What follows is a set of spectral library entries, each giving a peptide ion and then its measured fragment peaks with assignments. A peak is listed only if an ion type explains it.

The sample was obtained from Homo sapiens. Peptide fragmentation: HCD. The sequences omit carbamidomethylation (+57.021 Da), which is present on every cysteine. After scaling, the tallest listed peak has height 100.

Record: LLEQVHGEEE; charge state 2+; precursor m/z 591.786
130.050 2 y1-H2O
148.061 13 y1
199.181 69 a2
215.139 1 internal LE-CO
227.176 48 b2
243.135 3 internal LE
258.109 2 internal EQ
259.093 13 y2-H2O
277.104 7 y2
356.219 7 b3
453.741 2 b8²⁺
463.168 2 y4
478.699 6 y8²⁺
484.280 2 b4
518.261 13 b9²⁺
535.246 8 y9²⁺
582.782 14 precursor-H2O²⁺
583.274 7 precursor-NH3²⁺
600.230 13 y5
699.294 10 y6
720.406 6 b6
809.349 9 y7-H2O
827.351 16 y7
906.465 12 b8
938.389 19 y8-H2O
956.398 100 y8
1035.515 13 b9
1051.474 1 y9-H2O
1069.482 16 y9
Match confidence: very strong

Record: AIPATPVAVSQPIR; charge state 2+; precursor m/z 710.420
101.071 4 imm Q
157.134 15 a2
175.119 17 y1
240.135 4 internal AVS-H2O
258.146 7 internal AVS
268.166 6 internal PVA
270.145 29 internal PAT
368.229 3 y3-NH3
385.255 6 y3
525.309 7 y10-H2O²⁺
600.347 17 y5
609.357 4 y12-H2O²⁺
699.412 15 y6
770.445 43 y7
869.520 14 y8
966.571 100 y9
1235.710 11 y12
Match confidence: very strong

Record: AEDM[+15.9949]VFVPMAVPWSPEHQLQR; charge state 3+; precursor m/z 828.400
171.113 3 internal AV
173.092 4 a2
175.119 5 y1
201.087 4 b2
201.106 3 internal PM-CO
219.150 3 internal VF-CO
229.100 6 internal PM
247.111 2 internal M[+15.9949]V
247.142 3 internal VF
263.070 11 internal DM[+15.9949]
284.139 4 internal PW
300.137 32 internal PMA
316.114 9 b3
362.137 8 internal DM[+15.9949]V
371.168 4 internal PWS
394.180 3 internal M[+15.9949]VF
399.206 23 internal VPMA
454.240 3 y7²⁺
463.150 12 b4
497.760 4 y8²⁺
509.208 5 internal DM[+15.9949]VF
534.222 7 a5
562.215 6 b5
639.323 34 y10²⁺
681.381 3 y5
688.859 4 y11²⁺
709.284 7 b6
808.351 6 b7
838.421 30 y14²⁺
887.954 5 y15²⁺
907.476 19 y7
961.490 4 y16²⁺
994.508 14 y8
1180.581 7 y9
1277.640 100 y10
1376.701 4 y11
1447.746 3 y12
1675.829 6 y14
Match confidence: very strong

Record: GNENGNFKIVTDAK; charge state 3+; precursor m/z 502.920
120.081 48 imm F
129.102 100 y1-H2O
130.086 31 y1-NH3
147.113 58 y1
155.045 41 b2-NH3
172.071 43 b2
200.139 12 y2-H2O
201.123 7 y2-NH3
218.149 96 y2
284.086 14 b3-NH3
333.175 7 y3
434.223 26 y4
533.293 25 y5
546.806 13 y10²⁺
603.819 12 y11²⁺
646.372 30 y6
659.339 7 y12-H2O²⁺
668.352 6 y12²⁺
Match confidence: strong

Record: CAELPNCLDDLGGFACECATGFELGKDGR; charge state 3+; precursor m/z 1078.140
120.081 6 imm F
133.043 8 a1
175.119 4 y1
204.080 21 a2
232.075 35 b2
232.140 19 y2
343.108 3 b3-H2O
347.167 7 y3
361.117 100 b3
372.132 5 internal PNC
446.207 5 a4
474.201 10 b4
532.283 7 y5
600.244 9 internal PNCLD
645.367 8 y6
774.408 5 y7
800.346 4 y14²⁺
966.417 7 y18²⁺
978.498 10 y9
1022.962 5 y19²⁺
1137.994 5 y21²⁺
1150.577 4 y11
1194.538 4 y22²⁺
1274.557 5 y23²⁺
1371.099 3 y25-H2O²⁺
1380.094 43 y25²⁺
1436.641 5 y26²⁺
1439.643 4 y13
1599.680 4 y14
1670.721 4 y15
1817.792 3 y16
1931.848 6 y18
2044.914 4 y19
Match confidence: strong

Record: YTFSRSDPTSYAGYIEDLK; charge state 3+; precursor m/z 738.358
102.056 4 imm E
120.082 26 imm F
129.103 16 y1-H2O
130.087 8 y1-NH3
136.076 100 imm Y
147.114 21 y1
237.125 19 a2
260.198 16 y2
265.120 11 b2
292.130 5 internal YAG
358.162 6 internal IED
375.227 7 y3
504.270 10 y4
562.757 8 b10-H2O²⁺
617.356 10 y5
644.289 5 b11-H2O²⁺
780.420 8 y6
837.439 46 y7
857.378 22 b7
908.477 29 y8
974.972 12 y17²⁺
1025.489 6 y18²⁺
1055.487 8 b9
1071.540 9 y9
1124.516 12 b10-H2O
1142.515 11 b10
1158.577 8 y10
Match confidence: very strong